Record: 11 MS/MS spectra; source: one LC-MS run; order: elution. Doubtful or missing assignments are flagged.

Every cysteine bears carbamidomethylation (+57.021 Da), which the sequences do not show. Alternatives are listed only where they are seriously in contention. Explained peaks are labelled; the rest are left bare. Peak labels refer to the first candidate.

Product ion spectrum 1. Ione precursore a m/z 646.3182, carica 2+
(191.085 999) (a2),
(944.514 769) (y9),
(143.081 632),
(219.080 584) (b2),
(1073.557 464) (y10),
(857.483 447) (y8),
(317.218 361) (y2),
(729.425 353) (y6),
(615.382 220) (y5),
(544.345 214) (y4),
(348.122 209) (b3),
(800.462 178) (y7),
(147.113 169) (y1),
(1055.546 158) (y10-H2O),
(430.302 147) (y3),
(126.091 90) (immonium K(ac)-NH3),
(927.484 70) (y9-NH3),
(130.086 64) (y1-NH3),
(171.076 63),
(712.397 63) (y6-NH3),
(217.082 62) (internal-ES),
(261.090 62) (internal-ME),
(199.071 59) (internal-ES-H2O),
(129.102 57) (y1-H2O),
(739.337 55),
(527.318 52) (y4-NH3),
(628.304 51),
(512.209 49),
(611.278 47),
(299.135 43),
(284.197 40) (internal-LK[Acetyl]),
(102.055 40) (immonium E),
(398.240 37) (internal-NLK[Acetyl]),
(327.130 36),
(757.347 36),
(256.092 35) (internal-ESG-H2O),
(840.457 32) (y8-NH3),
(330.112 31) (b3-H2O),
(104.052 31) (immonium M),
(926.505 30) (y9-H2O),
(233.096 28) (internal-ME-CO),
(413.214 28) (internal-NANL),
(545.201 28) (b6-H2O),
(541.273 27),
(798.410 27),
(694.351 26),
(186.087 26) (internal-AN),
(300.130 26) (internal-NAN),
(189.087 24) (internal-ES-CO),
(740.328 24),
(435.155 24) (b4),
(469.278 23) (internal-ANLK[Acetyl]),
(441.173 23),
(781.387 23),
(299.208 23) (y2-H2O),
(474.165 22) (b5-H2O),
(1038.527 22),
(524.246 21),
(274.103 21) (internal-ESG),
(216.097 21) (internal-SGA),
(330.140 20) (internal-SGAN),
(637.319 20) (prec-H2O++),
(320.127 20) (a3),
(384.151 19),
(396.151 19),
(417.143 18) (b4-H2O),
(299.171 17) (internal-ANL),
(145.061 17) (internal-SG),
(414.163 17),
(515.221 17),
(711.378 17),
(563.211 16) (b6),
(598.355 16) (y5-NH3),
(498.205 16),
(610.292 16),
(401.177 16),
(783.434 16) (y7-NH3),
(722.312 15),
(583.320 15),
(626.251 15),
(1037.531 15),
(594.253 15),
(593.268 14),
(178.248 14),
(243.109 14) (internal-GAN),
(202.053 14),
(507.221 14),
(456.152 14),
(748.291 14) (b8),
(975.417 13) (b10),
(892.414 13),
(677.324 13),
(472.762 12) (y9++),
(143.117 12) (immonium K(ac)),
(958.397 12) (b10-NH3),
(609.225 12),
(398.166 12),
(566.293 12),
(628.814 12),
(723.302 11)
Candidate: SMESGANANLK[Acetyl]K
Conf.: 90%

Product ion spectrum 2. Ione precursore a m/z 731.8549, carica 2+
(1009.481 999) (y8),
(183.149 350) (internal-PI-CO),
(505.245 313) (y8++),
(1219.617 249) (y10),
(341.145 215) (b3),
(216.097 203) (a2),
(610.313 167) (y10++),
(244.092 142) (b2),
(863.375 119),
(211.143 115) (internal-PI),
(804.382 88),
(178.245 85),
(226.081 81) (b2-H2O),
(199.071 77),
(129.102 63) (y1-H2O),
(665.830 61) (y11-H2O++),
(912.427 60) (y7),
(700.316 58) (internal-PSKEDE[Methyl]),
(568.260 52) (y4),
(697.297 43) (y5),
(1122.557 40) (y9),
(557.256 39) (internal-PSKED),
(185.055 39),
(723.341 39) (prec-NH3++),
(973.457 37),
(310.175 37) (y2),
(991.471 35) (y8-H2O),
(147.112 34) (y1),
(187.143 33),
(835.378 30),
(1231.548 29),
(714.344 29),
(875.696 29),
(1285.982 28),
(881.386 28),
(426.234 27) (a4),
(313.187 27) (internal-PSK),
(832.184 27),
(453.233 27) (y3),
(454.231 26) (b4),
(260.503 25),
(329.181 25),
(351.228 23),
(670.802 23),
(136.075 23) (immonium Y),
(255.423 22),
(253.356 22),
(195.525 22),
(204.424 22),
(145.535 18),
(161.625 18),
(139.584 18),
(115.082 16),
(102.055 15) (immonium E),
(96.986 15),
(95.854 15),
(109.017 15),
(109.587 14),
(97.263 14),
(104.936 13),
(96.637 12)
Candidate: NEPIPSKEDE[Methyl]YK
Conf.: 90%

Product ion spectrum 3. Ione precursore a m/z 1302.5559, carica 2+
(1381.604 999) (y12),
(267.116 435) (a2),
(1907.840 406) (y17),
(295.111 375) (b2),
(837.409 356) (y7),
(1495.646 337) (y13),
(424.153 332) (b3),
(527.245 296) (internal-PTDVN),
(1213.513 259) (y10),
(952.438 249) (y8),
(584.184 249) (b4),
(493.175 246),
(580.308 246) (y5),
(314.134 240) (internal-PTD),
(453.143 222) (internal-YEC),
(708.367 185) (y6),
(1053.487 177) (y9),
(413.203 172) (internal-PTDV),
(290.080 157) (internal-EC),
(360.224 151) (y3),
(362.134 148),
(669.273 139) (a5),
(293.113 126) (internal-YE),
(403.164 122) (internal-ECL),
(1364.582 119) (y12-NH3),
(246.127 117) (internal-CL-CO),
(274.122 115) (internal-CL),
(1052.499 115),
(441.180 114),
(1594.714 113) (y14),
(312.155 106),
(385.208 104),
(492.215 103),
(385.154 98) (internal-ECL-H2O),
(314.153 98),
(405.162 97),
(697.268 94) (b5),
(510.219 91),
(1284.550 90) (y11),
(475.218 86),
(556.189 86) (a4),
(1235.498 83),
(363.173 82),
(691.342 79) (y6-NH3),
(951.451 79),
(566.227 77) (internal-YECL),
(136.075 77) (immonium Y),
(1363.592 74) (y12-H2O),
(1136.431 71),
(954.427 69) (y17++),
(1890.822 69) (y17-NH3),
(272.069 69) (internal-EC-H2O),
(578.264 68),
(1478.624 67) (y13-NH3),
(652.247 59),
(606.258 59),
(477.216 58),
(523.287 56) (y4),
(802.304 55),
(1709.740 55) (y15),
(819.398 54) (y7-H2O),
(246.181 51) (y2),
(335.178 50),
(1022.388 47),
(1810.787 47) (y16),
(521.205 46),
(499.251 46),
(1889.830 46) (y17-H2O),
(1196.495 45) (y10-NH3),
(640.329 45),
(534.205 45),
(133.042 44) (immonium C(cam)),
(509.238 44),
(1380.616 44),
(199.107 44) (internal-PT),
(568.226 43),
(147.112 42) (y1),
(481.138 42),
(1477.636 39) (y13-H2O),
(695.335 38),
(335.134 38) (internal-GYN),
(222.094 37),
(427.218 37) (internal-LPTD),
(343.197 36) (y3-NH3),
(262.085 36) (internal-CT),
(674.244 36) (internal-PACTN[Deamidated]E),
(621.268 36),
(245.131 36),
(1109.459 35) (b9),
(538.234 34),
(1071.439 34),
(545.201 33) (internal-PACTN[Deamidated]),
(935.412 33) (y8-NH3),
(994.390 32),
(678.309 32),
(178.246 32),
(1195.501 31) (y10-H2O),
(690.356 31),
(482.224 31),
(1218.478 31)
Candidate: MYECLPTDVNPACTN[Deamidated]EQGYNVK
Conf.: 99%

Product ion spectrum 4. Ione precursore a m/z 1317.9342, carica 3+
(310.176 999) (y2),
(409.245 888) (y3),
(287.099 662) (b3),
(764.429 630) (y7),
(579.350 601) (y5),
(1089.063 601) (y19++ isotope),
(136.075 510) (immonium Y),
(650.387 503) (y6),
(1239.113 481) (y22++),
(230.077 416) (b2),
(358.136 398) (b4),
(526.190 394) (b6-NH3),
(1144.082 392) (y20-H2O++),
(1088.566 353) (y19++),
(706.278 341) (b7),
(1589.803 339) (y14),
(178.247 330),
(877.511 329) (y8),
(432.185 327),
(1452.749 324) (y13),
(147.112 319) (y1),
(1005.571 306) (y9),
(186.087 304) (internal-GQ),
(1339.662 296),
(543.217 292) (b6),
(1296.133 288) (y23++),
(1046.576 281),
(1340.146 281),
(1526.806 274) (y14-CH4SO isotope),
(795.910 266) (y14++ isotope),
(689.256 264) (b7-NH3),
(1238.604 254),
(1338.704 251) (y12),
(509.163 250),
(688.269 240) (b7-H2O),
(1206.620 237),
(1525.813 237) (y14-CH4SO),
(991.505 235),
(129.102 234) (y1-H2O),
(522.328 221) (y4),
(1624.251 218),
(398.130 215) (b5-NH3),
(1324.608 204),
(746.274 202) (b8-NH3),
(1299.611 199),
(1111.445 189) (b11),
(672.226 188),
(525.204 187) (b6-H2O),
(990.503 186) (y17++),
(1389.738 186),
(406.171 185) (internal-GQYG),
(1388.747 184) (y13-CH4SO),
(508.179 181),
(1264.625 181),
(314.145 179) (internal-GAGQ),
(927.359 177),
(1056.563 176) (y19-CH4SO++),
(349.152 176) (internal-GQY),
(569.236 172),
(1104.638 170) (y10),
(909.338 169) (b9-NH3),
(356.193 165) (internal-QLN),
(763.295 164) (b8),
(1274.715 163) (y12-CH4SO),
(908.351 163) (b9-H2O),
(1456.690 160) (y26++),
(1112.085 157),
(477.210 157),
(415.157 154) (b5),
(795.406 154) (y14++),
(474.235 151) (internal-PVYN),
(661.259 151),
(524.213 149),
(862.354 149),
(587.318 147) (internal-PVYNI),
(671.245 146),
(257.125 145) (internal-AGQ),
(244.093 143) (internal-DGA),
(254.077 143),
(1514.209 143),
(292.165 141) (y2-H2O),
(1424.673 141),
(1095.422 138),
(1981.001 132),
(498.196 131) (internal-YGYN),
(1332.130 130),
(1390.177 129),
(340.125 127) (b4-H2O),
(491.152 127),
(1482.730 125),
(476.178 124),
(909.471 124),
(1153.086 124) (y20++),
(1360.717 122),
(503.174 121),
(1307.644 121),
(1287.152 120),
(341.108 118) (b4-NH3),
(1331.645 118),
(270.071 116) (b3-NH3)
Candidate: NDGAGQYGYNAYSNGDQ[Deamidated]PVYNIHNSM[Oxidation]VQLNAGIVYK
Conf.: 40%
Other contenders: NDGAGQYGYNAYSNGDQPVYN[Deamidated]IHNSM[Oxidation]VQLNAGIVYK (30%); NDGAGQYGYNAYSN[Deamidated]GDQPVYNIHNSM[Oxidation]VQLNAGIVYK (25%)
Same sequence; the site is what is uncertain.

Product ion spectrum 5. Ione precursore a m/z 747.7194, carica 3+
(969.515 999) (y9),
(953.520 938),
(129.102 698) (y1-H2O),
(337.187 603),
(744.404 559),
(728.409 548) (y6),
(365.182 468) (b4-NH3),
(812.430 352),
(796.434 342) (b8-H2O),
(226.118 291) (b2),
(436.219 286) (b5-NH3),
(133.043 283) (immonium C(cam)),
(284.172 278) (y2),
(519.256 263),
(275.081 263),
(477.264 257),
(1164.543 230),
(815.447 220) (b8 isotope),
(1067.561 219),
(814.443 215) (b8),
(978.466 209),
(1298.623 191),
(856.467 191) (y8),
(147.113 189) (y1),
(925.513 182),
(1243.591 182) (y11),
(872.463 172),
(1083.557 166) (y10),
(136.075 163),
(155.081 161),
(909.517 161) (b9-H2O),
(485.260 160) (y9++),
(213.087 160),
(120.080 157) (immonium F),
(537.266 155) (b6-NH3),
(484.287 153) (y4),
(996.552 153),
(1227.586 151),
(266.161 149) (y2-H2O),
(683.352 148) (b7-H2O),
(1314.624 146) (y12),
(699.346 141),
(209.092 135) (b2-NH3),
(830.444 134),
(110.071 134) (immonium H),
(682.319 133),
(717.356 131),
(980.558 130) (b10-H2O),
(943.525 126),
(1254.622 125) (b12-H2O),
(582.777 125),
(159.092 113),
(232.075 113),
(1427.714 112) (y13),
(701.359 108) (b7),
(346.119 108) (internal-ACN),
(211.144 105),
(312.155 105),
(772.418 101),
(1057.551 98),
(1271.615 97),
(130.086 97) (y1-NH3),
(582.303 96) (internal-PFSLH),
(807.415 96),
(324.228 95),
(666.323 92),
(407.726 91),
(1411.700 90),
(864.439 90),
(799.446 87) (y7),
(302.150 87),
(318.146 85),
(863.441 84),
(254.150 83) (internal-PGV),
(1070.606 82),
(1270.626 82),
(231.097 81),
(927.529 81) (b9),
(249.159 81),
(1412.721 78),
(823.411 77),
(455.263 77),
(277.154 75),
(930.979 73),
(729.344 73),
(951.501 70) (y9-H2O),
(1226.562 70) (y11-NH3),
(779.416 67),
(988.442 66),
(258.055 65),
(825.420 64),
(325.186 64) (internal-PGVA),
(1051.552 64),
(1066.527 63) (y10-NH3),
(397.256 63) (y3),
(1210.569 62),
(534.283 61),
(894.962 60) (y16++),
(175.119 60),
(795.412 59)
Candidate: QPGVATFILACNP[Oxidation]GAPFSLHK
Conf.: 70%
Other contenders: none of these (30%)

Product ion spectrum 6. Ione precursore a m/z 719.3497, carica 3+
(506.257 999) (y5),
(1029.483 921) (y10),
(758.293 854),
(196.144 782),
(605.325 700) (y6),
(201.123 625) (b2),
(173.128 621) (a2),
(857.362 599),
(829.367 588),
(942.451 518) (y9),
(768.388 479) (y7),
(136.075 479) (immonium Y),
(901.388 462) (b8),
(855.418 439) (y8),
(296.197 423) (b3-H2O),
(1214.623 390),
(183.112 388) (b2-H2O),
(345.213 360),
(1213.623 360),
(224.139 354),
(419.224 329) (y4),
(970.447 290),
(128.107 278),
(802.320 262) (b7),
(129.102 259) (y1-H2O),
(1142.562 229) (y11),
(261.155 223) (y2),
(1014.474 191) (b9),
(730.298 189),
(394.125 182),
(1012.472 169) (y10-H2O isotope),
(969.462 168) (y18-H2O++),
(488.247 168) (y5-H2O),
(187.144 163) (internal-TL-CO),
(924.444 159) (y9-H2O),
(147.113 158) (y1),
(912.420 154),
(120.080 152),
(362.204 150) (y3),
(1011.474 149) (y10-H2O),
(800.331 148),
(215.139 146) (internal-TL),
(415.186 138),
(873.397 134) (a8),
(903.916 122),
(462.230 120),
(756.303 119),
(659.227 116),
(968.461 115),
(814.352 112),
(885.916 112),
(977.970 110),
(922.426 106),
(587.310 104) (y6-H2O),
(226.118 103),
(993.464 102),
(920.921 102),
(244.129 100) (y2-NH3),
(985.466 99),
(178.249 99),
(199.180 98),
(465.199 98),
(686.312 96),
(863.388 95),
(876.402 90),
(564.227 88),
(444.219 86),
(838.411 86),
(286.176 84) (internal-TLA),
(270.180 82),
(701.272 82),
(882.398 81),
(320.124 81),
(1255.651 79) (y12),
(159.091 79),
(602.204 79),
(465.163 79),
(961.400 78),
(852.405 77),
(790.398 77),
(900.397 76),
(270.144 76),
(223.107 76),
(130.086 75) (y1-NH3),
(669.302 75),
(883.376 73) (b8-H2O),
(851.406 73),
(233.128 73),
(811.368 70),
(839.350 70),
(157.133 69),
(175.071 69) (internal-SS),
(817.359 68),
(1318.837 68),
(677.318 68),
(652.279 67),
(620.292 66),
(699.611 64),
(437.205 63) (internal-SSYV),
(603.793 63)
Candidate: VTLAYDDVLLSSSYVSGTNK with an aluminium ion in place of three protons (+23.958 Da); the site is not settled
Conf.: 90%

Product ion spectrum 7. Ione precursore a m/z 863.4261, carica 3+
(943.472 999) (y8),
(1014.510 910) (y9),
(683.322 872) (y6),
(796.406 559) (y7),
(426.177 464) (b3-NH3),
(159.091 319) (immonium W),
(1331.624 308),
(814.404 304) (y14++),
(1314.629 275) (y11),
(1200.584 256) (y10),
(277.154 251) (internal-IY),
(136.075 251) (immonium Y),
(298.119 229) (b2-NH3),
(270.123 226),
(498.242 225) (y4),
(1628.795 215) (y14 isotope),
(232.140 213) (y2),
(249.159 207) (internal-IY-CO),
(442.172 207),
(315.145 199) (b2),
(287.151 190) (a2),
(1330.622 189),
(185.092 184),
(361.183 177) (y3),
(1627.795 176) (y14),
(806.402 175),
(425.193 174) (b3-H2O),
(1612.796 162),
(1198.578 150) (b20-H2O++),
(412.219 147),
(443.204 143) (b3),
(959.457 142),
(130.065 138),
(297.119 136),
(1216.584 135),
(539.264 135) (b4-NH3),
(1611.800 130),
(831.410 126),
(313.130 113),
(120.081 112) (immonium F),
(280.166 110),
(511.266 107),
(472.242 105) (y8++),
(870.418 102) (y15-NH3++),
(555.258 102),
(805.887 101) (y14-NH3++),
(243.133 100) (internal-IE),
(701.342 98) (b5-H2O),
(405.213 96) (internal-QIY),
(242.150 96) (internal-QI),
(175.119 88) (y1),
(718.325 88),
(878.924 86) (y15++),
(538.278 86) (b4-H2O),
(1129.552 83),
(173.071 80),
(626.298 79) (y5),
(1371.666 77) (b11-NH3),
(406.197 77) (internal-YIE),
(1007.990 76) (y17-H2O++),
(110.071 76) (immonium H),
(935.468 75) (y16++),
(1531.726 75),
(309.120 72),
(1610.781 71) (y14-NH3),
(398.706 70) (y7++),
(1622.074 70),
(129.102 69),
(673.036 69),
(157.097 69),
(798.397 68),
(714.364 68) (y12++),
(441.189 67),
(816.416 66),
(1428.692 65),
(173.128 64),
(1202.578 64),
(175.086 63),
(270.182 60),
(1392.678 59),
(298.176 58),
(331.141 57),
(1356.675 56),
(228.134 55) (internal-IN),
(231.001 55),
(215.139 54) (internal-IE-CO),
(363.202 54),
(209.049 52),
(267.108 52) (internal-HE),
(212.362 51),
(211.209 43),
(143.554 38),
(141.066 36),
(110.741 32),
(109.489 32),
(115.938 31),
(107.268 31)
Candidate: QWQIYIEP[Oxidation]SINWAFLGQHEGR
Conf.: 40%
Other contenders: QWQIYIEPSINW[Oxidation]AFLGQHEGR (25%); none of these (35%)
Same sequence; the site is what is uncertain.

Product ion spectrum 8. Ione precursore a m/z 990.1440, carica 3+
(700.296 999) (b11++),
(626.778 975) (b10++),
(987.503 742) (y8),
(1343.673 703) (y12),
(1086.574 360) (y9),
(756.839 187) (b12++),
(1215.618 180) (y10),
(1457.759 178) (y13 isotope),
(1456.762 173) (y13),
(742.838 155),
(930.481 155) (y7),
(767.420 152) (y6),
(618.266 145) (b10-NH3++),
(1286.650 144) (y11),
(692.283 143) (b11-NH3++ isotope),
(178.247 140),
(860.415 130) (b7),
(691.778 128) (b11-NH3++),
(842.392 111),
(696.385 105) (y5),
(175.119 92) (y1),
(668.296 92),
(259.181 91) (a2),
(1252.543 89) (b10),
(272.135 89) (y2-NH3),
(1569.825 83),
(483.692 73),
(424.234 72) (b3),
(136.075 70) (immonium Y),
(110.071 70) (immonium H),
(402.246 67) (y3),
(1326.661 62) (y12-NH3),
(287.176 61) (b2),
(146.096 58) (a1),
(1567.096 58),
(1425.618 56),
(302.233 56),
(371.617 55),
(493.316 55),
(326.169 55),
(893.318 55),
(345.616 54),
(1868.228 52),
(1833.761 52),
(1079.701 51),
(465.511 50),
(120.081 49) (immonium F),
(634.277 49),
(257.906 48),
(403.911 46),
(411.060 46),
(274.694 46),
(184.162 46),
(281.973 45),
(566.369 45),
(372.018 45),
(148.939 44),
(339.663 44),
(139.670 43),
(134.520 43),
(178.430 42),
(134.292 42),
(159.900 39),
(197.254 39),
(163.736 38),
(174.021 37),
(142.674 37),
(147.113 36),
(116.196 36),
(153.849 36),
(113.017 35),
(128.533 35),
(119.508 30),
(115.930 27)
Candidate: [Delta:H(2)C(2)]-FLHANHNYNDM[Oxidation]LLGAEVGYAFFINR
Conf.: 85%
Other contenders: none of these (15%)

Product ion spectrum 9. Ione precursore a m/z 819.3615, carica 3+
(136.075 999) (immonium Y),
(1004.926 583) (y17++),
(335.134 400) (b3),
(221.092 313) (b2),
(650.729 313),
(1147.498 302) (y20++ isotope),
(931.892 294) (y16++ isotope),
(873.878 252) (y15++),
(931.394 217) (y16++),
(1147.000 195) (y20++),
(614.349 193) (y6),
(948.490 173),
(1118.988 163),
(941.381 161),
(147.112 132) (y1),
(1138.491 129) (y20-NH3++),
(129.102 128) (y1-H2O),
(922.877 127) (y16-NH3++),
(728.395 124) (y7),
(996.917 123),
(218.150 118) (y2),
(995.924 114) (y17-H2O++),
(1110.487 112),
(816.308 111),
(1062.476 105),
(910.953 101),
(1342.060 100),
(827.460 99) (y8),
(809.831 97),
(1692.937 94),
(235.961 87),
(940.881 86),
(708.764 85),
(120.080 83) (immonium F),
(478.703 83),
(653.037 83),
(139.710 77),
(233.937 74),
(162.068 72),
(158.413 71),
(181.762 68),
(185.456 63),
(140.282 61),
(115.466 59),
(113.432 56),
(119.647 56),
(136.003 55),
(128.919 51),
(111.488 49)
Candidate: YGNLFDMYEEITDVNPGELAK with a potassium ion in place of a proton (+37.956 Da) (unlocalised)
Conf.: 90%

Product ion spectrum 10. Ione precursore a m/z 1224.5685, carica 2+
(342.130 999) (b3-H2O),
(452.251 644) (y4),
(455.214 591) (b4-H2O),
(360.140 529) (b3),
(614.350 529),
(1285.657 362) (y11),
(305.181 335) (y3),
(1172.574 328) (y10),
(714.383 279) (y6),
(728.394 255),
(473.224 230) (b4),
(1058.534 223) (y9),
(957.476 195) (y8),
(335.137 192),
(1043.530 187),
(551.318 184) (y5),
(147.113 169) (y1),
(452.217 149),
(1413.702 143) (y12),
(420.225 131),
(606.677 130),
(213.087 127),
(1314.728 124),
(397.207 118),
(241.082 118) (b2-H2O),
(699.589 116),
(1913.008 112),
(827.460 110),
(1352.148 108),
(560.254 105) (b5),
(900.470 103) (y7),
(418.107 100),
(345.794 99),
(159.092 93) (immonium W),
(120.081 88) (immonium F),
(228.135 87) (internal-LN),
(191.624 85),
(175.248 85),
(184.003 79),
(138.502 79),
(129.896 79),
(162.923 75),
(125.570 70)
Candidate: [Acetyl]-SETISTQDMQLNTGWYVFGTK
Conf.: 90%

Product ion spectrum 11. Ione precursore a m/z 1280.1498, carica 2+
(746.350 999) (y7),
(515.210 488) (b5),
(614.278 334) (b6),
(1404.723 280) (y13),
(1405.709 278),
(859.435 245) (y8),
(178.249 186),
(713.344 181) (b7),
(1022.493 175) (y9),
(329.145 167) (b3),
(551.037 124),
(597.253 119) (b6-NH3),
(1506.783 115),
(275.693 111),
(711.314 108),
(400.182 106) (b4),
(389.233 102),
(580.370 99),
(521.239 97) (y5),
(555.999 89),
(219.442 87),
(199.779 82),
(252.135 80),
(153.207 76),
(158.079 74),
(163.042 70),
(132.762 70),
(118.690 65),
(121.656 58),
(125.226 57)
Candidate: [Acetyl]-QSAADVVLDITPTAIYLPQMGGEK
Conf.: 40%
Other contenders: none of these (60%)

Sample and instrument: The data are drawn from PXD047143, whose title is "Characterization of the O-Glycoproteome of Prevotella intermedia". This sample is of Prevotella intermedia ATCC 25611 = DSM 20706 origin. Conditions of this sample: strain: ATCC 25611. For digestion, trypsin was used. Acquisition was done on Orbitrap Fusion Lumos.